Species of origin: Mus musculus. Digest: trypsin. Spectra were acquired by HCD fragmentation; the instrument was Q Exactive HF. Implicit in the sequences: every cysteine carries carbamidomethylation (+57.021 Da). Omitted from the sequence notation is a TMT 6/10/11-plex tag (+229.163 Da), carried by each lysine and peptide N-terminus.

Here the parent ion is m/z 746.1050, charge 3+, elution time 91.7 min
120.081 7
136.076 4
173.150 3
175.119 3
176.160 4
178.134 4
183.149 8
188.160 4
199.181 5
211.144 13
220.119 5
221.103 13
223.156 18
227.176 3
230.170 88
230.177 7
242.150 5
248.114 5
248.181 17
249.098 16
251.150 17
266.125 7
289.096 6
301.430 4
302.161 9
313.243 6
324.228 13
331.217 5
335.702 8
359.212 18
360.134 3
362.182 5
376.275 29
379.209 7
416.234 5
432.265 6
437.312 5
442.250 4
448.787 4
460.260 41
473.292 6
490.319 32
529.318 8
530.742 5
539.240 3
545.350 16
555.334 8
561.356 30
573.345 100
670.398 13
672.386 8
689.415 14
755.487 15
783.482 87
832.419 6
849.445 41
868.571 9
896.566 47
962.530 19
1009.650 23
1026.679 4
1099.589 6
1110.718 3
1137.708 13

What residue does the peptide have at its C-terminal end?
Lysine (K)

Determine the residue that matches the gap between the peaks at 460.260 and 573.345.
Peak-to-peak difference 113.085; matches leucine or isoleucine (L/I), residue mass 113.084.

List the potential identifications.
#1 ETLPLLLQHLCQANK | 0.99

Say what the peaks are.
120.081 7 unknown
136.076 4 unknown
173.150 3 unknown
175.119 3 unknown
176.160 4 unknown
178.134 4 unknown
183.149 8 internal LP-CO
188.160 4 unknown
199.181 5 internal LL-CO
211.144 13 internal LP
220.119 5 unknown
221.103 13 unknown
223.156 18 internal HL-CO
227.176 3 internal LL
230.170 88 cleaved tag
230.177 7 unknown
242.150 5 internal LQ
248.114 5 unknown
248.181 17 unknown
249.098 16 unknown
251.150 17 internal HL
266.125 7 internal QH
289.096 6 internal CQ
301.430 4 unknown
302.161 9 unknown
313.243 6 unknown
324.228 13 internal LPL
331.217 5 a1
335.702 8 unknown
359.212 18 b1
360.134 3 internal CQA
362.182 5 unknown
376.275 29 y1
379.209 7 internal LQH
416.234 5 unknown
432.265 6 a2
437.312 5 internal LPLL
442.250 4 b2-H2O
448.787 4 unknown
460.260 41 b2
473.292 6 y2-NH3
490.319 32 y2
529.318 8 unknown
530.742 5 unknown
539.240 3 internal QHLC
545.350 16 a3
555.334 8 b3-H2O
561.356 30 y3
573.345 100 b3
670.398 13 b4
672.386 8 y4-NH3
689.415 14 y4
755.487 15 a5
783.482 87 b5
832.419 6 y5-NH3
849.445 41 y5
868.571 9 a6
896.566 47 b6
962.530 19 y6
1009.650 23 b7
1026.679 4 unknown
1099.589 6 y7
1110.718 3 unknown
1137.708 13 b8

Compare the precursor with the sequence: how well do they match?
Calculation gives m/z 746.1011, hence an error of +5.2 ppm.